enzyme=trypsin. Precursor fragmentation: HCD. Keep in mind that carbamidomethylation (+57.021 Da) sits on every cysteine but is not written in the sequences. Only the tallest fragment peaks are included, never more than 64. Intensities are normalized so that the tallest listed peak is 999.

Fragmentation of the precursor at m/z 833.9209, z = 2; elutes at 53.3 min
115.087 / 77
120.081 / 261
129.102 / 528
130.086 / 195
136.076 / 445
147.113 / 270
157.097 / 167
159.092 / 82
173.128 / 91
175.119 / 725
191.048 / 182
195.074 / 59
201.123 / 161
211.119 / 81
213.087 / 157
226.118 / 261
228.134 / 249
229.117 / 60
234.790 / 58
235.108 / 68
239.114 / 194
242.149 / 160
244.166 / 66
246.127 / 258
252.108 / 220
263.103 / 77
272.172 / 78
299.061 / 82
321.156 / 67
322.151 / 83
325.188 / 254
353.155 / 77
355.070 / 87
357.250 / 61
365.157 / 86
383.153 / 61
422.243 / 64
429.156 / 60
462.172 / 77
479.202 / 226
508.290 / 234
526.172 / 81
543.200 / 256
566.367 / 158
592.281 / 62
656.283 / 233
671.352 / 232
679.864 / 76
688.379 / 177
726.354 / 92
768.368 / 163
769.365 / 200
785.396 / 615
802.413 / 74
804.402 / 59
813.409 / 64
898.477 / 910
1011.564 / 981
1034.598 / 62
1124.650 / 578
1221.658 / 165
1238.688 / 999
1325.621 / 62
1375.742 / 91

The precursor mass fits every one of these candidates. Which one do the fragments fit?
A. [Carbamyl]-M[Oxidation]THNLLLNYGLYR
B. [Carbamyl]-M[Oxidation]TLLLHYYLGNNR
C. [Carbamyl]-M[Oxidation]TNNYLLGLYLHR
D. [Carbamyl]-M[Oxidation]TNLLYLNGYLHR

A

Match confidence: very strong
Fragment assignments:
136.076  imm. Y
175.119  y1
191.048  b1
211.119  internal TH-28
228.134  internal NL
239.114  internal TH
252.108  internal HN
321.156  y2-17
353.155  internal THN
365.157  b3-64
429.156  b3
479.202  b4-64
508.290  y4
526.172  b4-17
543.200  b4
592.281  b5-64
656.283  b5
671.352  y5
679.864  y11-17(2+)
688.379  y11(2+)
768.368  y6-17
769.365  b6
785.396  y6
898.477  y7
1011.564  y8
1124.650  y9
1221.658  y10-17
1238.688  y10
1375.742  y11